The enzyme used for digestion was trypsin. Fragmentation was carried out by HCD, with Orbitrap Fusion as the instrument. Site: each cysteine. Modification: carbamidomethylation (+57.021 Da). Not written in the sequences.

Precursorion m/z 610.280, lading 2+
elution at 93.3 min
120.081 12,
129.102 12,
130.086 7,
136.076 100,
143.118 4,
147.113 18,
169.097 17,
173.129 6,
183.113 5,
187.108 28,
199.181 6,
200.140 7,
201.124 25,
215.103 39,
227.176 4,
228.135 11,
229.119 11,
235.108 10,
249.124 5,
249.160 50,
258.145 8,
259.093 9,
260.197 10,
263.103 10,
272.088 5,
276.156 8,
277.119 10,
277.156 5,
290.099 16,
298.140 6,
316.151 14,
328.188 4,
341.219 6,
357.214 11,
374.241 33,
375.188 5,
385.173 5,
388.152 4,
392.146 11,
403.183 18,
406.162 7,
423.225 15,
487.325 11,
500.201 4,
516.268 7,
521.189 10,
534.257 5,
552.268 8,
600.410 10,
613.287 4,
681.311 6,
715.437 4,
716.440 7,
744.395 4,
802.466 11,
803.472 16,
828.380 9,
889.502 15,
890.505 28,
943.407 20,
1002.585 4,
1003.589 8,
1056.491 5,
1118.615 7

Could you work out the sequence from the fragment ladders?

The precursor ion at m/z 610.280 carries charge 2+, so its neutral mass is 1218.545 Da.

Beginning at water plus a proton (19.018), read the y ions from the C-terminus:
y1 147.113: +128.095 = K
y2 276.156: +129.043 = E
y3 423.225: +147.069 = F
y4 552.268: +129.043 = E
y5 681.311: +129.043 = E
y6 828.380: +147.069 = F
y7 943.407: +115.027 = D
y8 1056.491: +113.084 = L/I
From the final y ion to the whole peptide (MH+): 163.06 = Y

So the match is YLDFEEFEK, and its mass works out to 1218.544 Da. Note that the steps do not separate L from I.

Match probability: 99%
Interpreted peaks:
| m/z | ion |
|---|---|
| 120.081 | immonium F |
| 129.102 | y1-H2O |
| 130.086 | y1-NH3 |
| 136.076 | immonium Y |
| 147.113 | y1 |
| 249.160 | a2 |
| 258.145 | y2-H2O |
| 276.156 | y2 |
| 277.156 | b2 |
| 388.152 | internal FEE-H2O |
| 392.146 | internal DFE |
| 406.162 | internal FEE |
| 423.225 | y3 |
| 521.189 | internal DFEE |
| 534.257 | y4-H2O |
| 552.268 | y4 |
| 681.311 | y5 |
| 828.380 | y6 |
| 943.407 | y7 |
| 1056.491 | y8 |
Probably co-isolated: VDLSSDLINLK [z=2] - b2 215.103, y2 260.197, b3 328.188, y3 374.241, y4 487.325, y5 600.410, y6 715.437, y7 802.466, y8 889.502, y9 1002.585